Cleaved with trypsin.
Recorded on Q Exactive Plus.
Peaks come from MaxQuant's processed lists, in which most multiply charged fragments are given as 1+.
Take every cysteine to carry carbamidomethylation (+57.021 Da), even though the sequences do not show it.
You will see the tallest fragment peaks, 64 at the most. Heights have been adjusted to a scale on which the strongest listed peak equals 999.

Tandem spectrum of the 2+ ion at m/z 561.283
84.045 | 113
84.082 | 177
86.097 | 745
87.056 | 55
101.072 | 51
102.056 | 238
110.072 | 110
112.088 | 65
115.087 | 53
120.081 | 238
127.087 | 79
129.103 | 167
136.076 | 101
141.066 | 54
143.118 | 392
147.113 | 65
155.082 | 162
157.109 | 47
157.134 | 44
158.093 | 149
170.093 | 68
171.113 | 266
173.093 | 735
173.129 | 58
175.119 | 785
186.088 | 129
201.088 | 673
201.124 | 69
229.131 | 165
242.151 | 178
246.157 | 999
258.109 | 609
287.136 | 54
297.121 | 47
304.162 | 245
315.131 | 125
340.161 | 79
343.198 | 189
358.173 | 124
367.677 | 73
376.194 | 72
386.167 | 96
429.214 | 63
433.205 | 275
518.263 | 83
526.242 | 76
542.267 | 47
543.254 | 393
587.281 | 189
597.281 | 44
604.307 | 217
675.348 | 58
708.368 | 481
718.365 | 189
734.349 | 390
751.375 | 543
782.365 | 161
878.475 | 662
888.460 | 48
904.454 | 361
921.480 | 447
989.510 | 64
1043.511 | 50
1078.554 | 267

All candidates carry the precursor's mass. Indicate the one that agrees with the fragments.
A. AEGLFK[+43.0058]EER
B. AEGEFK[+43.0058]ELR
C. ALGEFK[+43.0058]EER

Option A: AEGLFK[+43.0058]EER. A count of matched b and y ions gives 10 for A, 4 for B and 8 for C.

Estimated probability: 0.90
Peak annotations: 175.119 -> y1+, 304.162 -> y2+, 433.205 -> y3+, 604.307 -> y4+, 751.375 -> y5+, 376.194 -> y5++, 921.480 -> y7+, 201.088 -> b2+, 258.109 -> b3+, 518.263 -> b5+, 157.109 -> y1-H2O+, 158.093 -> y1-NH3+, 287.136 -> y2-NH3+, 587.281 -> y4-NH3+, 734.349 -> y5-NH3+, 367.677 -> y5-NH3++, 904.454 -> y7-NH3+, 173.093 -> a2+, 143.118 -> int. GL-CO, 171.113 -> int. GL, 84.045 -> imm E-H2O, 86.097 -> imm L/I, 102.056 -> imm E, 112.088 -> imm R-NH3, 120.081 -> imm F